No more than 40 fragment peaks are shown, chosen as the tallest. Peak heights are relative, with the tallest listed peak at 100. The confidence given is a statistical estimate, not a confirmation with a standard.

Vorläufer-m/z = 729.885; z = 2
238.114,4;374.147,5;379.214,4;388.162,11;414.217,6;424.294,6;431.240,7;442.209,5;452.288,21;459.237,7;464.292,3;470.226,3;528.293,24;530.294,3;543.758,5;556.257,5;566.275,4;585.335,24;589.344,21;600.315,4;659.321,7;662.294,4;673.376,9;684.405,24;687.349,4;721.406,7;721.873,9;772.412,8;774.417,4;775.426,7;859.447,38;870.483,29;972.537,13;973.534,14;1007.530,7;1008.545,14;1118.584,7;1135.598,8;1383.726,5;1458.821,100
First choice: VGGC[Carbamidomethyl]LLSLMPHFK (very strong, 99%)
PTMs: carbamidomethylation on C4; Calculated monoisotopic mass: 1457.7523 Da; Backbone bonds with an ion: 7 of 12; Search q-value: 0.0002; Neutral mass: 1457.755 Da
Peaks accounted for: 374.147 b(4), 388.162 int(GGC[Carbamidomethyl]L), 414.217 y(3)-17, 431.240 y(3), 528.293 y(4), 600.315 b(6), 659.321 y(5), 687.349 b(7), 772.412 y(6), 859.447 y(7), 972.537 y(8), 973.534 y(8)+i

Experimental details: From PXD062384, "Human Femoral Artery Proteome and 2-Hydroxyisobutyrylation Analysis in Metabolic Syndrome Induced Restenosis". The sample derives from Homo sapiens. enzyme=trypsin. The instrument used was timsTOF Pro. The peak lists were processed by MaxQuant, which moves fragments of known charge to their 1+ m/z.